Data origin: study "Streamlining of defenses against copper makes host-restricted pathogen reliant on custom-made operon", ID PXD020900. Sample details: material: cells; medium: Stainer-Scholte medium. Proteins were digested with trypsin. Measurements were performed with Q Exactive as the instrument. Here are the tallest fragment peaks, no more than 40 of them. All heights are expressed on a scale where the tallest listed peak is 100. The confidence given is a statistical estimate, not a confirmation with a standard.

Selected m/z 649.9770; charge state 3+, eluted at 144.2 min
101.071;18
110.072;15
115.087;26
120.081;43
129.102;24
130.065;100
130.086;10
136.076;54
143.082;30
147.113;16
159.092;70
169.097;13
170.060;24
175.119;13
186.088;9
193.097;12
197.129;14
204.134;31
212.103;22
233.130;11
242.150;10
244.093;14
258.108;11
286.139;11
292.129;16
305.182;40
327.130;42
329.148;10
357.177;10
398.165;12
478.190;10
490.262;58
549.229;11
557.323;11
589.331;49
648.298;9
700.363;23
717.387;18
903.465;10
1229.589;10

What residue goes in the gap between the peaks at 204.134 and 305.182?
The spacing of 101.048 matches threonine (T), whose residue mass is 101.048.

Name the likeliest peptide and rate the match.
1. AAVDAGYAPNDWQVGQTGK: 99%

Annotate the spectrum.
101.071: imm. Q
115.087: a2
129.102: y1-18
130.086: y1-17
136.076: imm. Y
143.082: b2
147.113: y1
159.092: imm. W
169.097: AP internal
186.088: GQ internal
204.134: y2
212.103: PN internal
242.150: b3
244.093: DAG internal
286.139: AVD internal
292.129: AGY internal
305.182: y3
327.130: PND internal
357.177: b4
398.165: APND internal
490.262: y5
589.331: y6
648.298: b7
700.363: y7-17
717.387: y7
903.465: y8
1229.589: y11

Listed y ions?
y1, y2, y3, y5, y6, y7, y8 and y11.

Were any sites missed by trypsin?
Missed cleavages: none.

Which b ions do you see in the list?
b2, b3, b4 and b7.

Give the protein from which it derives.
Electron transfer flavoprotein FAD-binding domain protein (etfA_2, A0ABR4RA79), residues 230 to 248.